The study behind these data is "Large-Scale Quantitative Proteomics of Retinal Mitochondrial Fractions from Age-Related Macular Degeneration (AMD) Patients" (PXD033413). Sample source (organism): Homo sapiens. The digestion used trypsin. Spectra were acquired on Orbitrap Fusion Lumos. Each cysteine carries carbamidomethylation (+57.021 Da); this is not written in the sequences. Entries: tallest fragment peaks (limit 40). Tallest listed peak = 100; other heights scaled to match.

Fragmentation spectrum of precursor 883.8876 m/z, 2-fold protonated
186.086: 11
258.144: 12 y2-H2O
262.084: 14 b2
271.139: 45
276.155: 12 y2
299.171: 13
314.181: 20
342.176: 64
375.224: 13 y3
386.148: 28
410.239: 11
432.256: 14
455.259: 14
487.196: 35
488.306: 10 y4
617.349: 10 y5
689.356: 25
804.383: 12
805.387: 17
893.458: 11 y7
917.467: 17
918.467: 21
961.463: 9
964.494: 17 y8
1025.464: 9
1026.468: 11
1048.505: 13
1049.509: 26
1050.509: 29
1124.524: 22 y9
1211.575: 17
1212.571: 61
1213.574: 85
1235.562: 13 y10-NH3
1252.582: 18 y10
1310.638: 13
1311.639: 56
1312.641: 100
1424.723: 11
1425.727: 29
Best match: TCD[-18.0106]GVQCAFEELVEK, 85%
Modified residues: dehydration on D3
Molecular formula: C74H115N19O27S2
Precursor mass error: -2.5 ppm
Intensity explained: 15%
Bond coverage: 9 of 14
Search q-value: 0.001
From protein: Ras-related protein Rab-18 (RAB18, Q9NP72)
Position in protein: 154-168
Species: Homo sapiens
Precursor neutral mass: 1765.761 Da